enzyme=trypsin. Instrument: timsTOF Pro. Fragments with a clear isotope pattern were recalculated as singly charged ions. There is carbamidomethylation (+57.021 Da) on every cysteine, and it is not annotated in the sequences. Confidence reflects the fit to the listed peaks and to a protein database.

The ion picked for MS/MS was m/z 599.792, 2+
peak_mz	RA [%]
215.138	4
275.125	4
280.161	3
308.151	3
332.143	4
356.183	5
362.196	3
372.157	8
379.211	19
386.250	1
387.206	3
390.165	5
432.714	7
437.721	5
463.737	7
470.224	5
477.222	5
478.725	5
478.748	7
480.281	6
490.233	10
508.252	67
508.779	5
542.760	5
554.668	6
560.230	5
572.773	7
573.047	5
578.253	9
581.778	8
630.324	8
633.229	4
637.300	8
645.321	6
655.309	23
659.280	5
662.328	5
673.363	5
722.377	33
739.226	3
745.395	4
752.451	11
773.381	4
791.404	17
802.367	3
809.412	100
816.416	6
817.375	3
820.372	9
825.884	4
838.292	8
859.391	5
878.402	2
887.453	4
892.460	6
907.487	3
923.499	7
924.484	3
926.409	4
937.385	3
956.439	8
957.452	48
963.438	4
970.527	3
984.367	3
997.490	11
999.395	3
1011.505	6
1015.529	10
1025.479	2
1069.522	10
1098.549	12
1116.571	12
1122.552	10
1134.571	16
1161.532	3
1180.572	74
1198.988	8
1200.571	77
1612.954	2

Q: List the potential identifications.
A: ELM[+15.9949]SK[+86.0368]EGFR (prob. 0.90)

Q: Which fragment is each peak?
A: 379.211 is y3, 508.252 is y4, 722.377 is y5, 809.412 is y6, 956.439 is y7, 478.725 is y7++, 1069.522 is y8, 390.165 is b3, 820.372 is b6, 490.233 is y4-H2O, 791.404 is y6-H2O, 470.224 is y7-NH3++, 372.157 is b3-H2O, 802.367 is b6-H2O, 859.391 is b7-H2O, 215.138 is a2

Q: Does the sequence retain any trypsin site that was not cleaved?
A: None.

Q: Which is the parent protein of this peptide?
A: Galactokinase (Galk1, Q9R0N0), residues 268 to 276.

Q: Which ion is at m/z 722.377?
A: m/z 722.377 is assigned as y5, that is, the last 5 residues (KEGFR), charge 1+.